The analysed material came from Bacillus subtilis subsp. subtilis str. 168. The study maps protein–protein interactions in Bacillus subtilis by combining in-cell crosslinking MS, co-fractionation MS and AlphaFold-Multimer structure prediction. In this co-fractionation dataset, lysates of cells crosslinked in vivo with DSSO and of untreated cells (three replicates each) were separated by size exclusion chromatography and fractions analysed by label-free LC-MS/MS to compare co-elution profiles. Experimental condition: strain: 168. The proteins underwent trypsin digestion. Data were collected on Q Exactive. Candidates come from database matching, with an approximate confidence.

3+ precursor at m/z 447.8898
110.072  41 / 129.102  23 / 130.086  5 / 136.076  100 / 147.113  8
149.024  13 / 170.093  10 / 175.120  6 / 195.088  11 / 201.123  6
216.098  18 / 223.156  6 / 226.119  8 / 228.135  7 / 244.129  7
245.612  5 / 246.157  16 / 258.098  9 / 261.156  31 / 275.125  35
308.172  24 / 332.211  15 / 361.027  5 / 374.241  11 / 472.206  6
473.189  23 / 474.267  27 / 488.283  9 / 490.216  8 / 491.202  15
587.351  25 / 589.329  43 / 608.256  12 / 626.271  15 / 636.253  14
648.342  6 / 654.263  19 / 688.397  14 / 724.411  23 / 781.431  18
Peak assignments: [(110.072, "imm. H"), (129.102, "y1-H2O"), (130.086, "y1-NH3"), (136.076, "imm. Y"), (147.113, "y1"), (201.123, "int. VT"), (216.098, "int. TN"), (228.135, "int. NL"), (244.129, "y2-NH3"), (261.156, "y2"), (275.125, "b2"), (374.241, "y3"), (473.189, "b4-H2O"), (488.283, "y4"), (491.202, "b4"), (589.329, "y5"), (626.271, "a5"), (636.253, "b5-H2O"), (654.263, "b5"), (688.397, "y6")]
Best candidate: HHN[Deamidated]TYVTNLNK - 0.40; something else - 0.60